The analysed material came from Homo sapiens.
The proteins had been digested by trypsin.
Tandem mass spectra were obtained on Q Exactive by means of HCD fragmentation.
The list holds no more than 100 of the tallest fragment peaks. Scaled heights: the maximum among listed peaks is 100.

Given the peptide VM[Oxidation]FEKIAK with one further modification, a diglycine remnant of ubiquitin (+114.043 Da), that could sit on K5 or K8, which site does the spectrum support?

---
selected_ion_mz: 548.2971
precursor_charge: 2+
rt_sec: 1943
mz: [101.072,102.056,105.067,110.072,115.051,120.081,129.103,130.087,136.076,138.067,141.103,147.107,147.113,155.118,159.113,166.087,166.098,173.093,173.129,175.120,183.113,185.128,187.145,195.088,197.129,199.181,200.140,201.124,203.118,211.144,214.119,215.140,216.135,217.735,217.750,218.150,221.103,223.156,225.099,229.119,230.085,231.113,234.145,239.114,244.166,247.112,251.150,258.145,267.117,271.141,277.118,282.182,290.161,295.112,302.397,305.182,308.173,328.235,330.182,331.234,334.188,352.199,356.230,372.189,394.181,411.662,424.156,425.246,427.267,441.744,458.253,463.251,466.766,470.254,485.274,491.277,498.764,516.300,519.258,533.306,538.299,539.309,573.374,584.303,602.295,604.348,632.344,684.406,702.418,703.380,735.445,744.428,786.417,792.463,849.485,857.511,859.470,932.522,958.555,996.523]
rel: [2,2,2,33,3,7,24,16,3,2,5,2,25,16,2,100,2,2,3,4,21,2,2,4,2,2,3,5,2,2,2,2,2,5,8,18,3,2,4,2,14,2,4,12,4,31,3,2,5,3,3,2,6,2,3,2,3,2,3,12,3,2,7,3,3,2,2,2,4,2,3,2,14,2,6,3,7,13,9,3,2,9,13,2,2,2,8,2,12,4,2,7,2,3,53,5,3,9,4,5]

Supporting ion data: y1 at 147.113, y2 at 218.150 and y3 at 331.234. Fit: K5, not K8. The peptide is VM[Oxidation]FEK[GG]IAK, with the modification on K5.

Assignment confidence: very high
Assigned peaks: y1 at 147.113, y2 at 218.150, y3 at 331.234, y4 at 573.374, y5 at 702.418, y6 at 849.485, y6^2 at 425.246, y7 at 996.523, y7^2 at 498.764, b2 at 247.112, b3 at 394.181, y1-H2O at 129.103, y1-NH3 at 130.087, y2-H2O at 200.140, y2-NH3 at 201.124, y5-H2O at 684.406, y7-CH4SO at 932.522, y7-CH4SO^2 at 466.766, b2-CH4SO at 183.113, b3-CH4SO at 330.182, precursor-CH4SO^2 at 516.300, M[Oxidation]FE internal at 424.156, K[GG]IA internal at 427.267, EK[GG]I internal at 485.274, FEK[GG] internal at 519.258, FEK[GG]I internal at 632.344, immonium E at 102.056, immonium F at 120.081